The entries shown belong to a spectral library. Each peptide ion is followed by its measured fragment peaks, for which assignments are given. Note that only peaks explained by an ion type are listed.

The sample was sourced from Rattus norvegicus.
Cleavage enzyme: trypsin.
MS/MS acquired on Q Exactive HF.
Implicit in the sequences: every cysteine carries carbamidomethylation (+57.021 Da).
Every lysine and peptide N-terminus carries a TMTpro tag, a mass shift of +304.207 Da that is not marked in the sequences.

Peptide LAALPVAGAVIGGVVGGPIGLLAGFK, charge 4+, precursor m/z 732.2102
[120.081,10] = immonium F
[169.133,6] = int(PV-CO)
[197.128,4] = int(PV)
[214.118,2] = int(GGV)
[228.134,3] = int(VAG)
[268.165,13] = int(PVA)
[305.214,2] = intact tag
[313.187,2] = int(GGVV)
[325.188,22] = int(PVAG)
[381.250,4] = int(ALPV)
[396.224,5] = int(PVAGA)
[418.298,3] = b1+
[451.320,28] = y1+
[489.335,2] = b2+
[495.293,9] = int(PVAGAV)
[560.372,15] = b3+
[598.388,18] = y2+
[655.409,59] = y3+
[673.456,100] = b4+
[726.447,45] = y4+
[770.509,33] = b5+
[839.530,23] = y5+
[841.583,3] = a6+
[869.577,41] = b6+
[940.614,44] = b7+
[952.614,5] = y6+
[997.636,85] = b8+
[1009.636,16] = y7+
[1068.673,56] = b9+
[1167.741,26] = b10+
[1219.774,8] = y9+
[1276.795,4] = y10+
[1280.825,7] = b11+
[1333.817,6] = y11+
[1337.845,3] = b12+
[1394.870,2] = b13+
[1432.883,2] = y12+
[1493.934,2] = b14+
Estimated confidence: very high, 99%

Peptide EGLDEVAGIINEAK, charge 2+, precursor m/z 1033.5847
[305.214,7] = intact tag
[406.262,2] = a1+
[434.257,13] = b1+
[451.319,20] = y1+
[491.278,5] = b2+
[522.357,15] = y2+
[576.367,4] = a3+
[604.362,6] = b3+
[633.391,3] = y3-H2O+
[651.399,8] = y3+
[719.389,25] = b4+
[748.414,2] = y4-NH3+
[765.442,22] = y4+
[820.435,4] = a5+
[848.431,27] = b5+
[878.526,20] = y5+
[919.505,5] = a6+
[929.487,1] = b6-H2O+
[947.500,27] = b6+
[990.540,1] = a7+
[991.613,4] = y6+
[1000.525,1] = b7-H2O+
[1018.537,22] = b7+
[1048.631,17] = y7+
[1075.559,26] = b8+
[1102.648,1] = y8-NH3+
[1119.669,19] = y8+
[1160.648,6] = a9+
[1188.643,26] = b9+
[1218.738,6] = y9+
[1301.728,12] = b10+
[1329.768,2] = y10-H2O+
[1347.780,8] = y10+
[1415.768,6] = b11+
[1462.808,4] = y11+
[1544.812,8] = b12+
[1615.851,5] = b13+
[1632.911,5] = y13+
[2066.162,100] = prec+
Estimated confidence: very high, 99%

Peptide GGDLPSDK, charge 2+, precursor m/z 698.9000
[305.214,6] = intact tag
[362.236,3] = b1+
[419.257,1] = b2+
[451.319,21] = y1+
[534.284,41] = b3+
[566.346,4] = y2+
[619.373,3] = a4+
[647.368,25] = b4+
[653.379,3] = y3+
[732.421,1] = y4-H2O+
[744.420,2] = b5+
[750.431,41] = y4+
[831.453,3] = b6+
[863.514,19] = y5+
[946.479,19] = b7+
[978.543,1] = y6+
[1035.565,3] = y7+
[1396.791,100] = prec+
Estimated confidence: very high, 99%

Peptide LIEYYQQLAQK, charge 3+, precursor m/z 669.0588
[136.076,83] = immonium Y
[214.155,3] = int(QL-CO)
[242.150,2] = int(QL)
[257.124,6] = int(QQ)
[292.129,12] = int(YQ)
[299.139,4] = int(YY-CO)
[305.214,5] = intact tag
[313.187,2] = int(QLA)
[327.134,2] = int(YY)
[390.303,3] = a1+
[418.298,14] = b1+
[420.188,2] = int(YQQ)
[451.320,34] = y1+
[455.193,2] = int(YYQ)
[531.382,15] = b2+
[561.369,6] = y2-H2O+
[562.351,14] = y2-NH3+
[579.378,26] = y2+
[632.433,3] = a3+
[633.388,3] = y3-NH3+
[650.415,44] = y3+
[660.425,72] = b3+
[763.499,15] = y4+
[795.493,11] = a4+
[805.478,2] = b4-H2O+
[823.488,100] = b4+
[874.532,4] = y5-NH3+
[891.557,4] = y5+
[958.556,7] = a5+
[968.542,1] = b5-H2O+
[986.551,39] = b5+
[1086.616,2] = a6+
[1114.610,18] = b6+
[1225.644,2] = b7-NH3+
[1242.668,11] = b7+
[1355.751,2] = b8+
Estimated confidence: very high, 99%